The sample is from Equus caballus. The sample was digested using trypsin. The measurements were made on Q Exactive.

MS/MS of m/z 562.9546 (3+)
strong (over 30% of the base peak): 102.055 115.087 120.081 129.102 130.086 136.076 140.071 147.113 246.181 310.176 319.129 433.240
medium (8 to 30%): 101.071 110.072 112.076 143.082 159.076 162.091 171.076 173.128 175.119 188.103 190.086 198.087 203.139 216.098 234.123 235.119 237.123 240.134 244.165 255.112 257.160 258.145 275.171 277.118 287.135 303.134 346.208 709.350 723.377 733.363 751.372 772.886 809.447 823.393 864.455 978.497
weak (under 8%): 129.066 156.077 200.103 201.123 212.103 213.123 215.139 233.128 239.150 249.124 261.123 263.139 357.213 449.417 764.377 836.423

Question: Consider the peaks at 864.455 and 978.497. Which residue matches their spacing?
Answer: Between the peaks lies a gap of 114.042, matching asparagine (N), for which the residue mass is 114.043.

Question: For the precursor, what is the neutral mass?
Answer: M = (m/z − 1.00728) × 3 = 1685.842 Da.

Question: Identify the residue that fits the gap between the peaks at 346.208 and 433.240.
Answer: The gap is 87.032, which matches serine (S), residue mass 87.032.

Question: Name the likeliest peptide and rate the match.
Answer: AATSRYTLNFESAQK
How sure: 99%
Lower-ranked matches: none close

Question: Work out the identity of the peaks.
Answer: y1-H2O at 129.102; imm(F) at 120.081; y1 at 147.113; a2 at 115.087; imm(Y) at 136.076; imm(E) at 102.055; y1-NH3 at 130.086; y4 at 433.240; y2-NH3 at 258.145; b2 at 143.082; imm(Q) at 101.071; b7-H2O at 733.363; y2-H2O at 257.160; y6 at 709.350; b7 at 751.372; y2 at 275.171; y13^2 at 772.886; y7 at 823.393; y3 at 346.208; a7 at 723.377; b9 at 978.497; b8 at 864.455; internal SAQ at 287.135; y13-NH3^2 at 764.377

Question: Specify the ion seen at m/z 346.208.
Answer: Identity of m/z 346.208: y3 - the last 3 residues (AQK), charge 1+.

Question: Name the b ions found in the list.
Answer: b2, b7, b8 and b9.

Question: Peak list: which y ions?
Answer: y1, y2, y3, y4, y6, y7 and y13.